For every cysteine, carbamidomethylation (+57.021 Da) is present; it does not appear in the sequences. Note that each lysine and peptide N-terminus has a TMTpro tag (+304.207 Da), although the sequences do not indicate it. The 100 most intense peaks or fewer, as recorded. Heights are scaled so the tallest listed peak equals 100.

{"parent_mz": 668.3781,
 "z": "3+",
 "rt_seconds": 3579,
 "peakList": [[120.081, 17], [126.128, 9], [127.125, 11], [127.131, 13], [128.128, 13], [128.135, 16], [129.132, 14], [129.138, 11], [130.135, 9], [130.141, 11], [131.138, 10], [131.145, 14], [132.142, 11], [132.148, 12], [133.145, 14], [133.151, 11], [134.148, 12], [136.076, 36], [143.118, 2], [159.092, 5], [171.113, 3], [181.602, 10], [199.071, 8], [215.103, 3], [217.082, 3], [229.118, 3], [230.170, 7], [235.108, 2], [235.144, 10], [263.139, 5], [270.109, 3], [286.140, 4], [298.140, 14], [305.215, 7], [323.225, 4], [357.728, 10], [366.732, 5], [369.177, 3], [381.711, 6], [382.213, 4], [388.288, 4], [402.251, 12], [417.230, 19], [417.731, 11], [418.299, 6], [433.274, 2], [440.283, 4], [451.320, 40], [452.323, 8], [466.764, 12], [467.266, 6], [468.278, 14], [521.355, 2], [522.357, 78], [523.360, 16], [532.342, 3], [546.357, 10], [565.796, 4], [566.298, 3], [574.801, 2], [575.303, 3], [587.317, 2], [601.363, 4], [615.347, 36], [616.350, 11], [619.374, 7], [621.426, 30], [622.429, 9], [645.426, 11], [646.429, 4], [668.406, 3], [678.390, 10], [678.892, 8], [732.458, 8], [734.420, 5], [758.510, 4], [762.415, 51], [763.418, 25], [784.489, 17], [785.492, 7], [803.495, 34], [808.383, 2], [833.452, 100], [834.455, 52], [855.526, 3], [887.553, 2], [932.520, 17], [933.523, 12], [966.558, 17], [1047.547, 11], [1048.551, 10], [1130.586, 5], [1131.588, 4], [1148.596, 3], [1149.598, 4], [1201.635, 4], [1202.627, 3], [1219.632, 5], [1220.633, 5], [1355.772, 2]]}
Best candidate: YFFAVDTAYVAK (very strong, 99%)
Modifications: only the fixed ones
Calculated mass: 2002.1061 Da
Intensity explained: 74%
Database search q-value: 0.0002
Organism: Mus musculus
Precursor neutral mass: 2002.112 Da
Stretches of unproven order: none
What each peak is:
m/z 451.320: y1
m/z 522.357: y2
m/z 621.426: y3
m/z 784.489: y4
m/z 855.526: y5
m/z 468.278: b1
m/z 615.347: b2
m/z 762.415: b3
m/z 833.452: b4
m/z 932.520: b5
m/z 1047.547: b6
m/z 1148.596: b7
m/z 1219.632: b8
m/z 1130.586: b7-H2O
m/z 440.283: a1
m/z 734.420: a3
m/z 143.118: int AV-CO
m/z 171.113: int AV
m/z 199.071: int DT-H2O
m/z 215.103: int VD
m/z 217.082: int DT
m/z 235.108: int AY
m/z 235.144: int YV-CO
m/z 263.139: int YV
m/z 286.140: int AVD
m/z 120.081: Imm-F
m/z 136.076: Imm-Y
m/z 305.215: cleaved tag
m/z 126.128: reporter ion
m/z 127.125: reporter ion
m/z 127.131: reporter ion
m/z 128.128: reporter ion
m/z 128.135: reporter ion
m/z 129.132: reporter ion
m/z 129.138: reporter ion
m/z 130.135: reporter ion
m/z 130.141: reporter ion
m/z 131.138: reporter ion
m/z 131.145: reporter ion
m/z 132.142: reporter ion
m/z 132.148: reporter ion
m/z 133.145: reporter ion
m/z 133.151: reporter ion
m/z 134.148: reporter ion
m/z 452.323: y1+i
m/z 523.360: y2+i
m/z 616.350: b2+i
m/z 622.429: y3+i
m/z 763.418: b3+i
m/z 785.492: y4+i
m/z 834.455: b4+i
m/z 933.523: b5+i
m/z 1048.551: b6+i
m/z 1131.588: b7-H2O+i
m/z 1149.598: b7+i
m/z 1220.633: b8+i

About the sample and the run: Organism(s): Mus musculus. The sample: multiplex: pooled TMTpro-16plex channels of mixed experimental conditions. The peptides result from digestion with trypsin. Recorded with HCD fragmentation (instrument: Orbitrap Eclipse).